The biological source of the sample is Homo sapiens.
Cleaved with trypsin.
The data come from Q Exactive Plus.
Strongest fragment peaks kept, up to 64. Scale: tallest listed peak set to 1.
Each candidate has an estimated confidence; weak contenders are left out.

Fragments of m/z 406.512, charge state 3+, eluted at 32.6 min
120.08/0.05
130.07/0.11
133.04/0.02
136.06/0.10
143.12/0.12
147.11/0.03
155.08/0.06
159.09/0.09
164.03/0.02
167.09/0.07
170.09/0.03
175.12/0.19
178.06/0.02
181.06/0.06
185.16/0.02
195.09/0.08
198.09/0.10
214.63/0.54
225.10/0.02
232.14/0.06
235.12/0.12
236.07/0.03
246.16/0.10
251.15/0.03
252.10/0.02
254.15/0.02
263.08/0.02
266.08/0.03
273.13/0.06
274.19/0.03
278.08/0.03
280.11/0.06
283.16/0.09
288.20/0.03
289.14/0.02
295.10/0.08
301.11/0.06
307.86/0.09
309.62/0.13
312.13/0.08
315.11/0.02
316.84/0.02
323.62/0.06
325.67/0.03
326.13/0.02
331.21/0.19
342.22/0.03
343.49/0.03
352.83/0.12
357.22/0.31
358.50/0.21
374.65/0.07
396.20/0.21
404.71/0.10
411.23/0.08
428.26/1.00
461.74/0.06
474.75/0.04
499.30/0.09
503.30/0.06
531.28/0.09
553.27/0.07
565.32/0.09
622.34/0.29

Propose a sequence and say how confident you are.
S(ph)QNWGHPGVR
Certainty: high

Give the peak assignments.
175.12 y1+
274.19 y2+
331.21 y3+
428.26 y4+
214.63 y4++
565.32 y5+
283.16 y5++
622.34 y6+
404.71 y7++
461.74 y8++
411.23 y4-NH3+
396.20 y7-NH3++
198.09 b2-H3PO4+
312.13 b3-H3PO4+
155.08 int PG
167.09 int GH-CO
195.09 int GH
235.12 int HP
254.15 int PGV
159.09 imm. W

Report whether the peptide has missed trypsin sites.
The peptide contains none.

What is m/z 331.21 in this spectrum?
m/z 331.21: y3+, the last 3 residues (GVR), charge 1+.

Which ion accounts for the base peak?
Assignment for m/z 428.26: y4+, i.e. the last 4 residues (PGVR), charge 1+.

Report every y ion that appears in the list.
y1, y2, y3, y4, y5, y6, y7 and y8.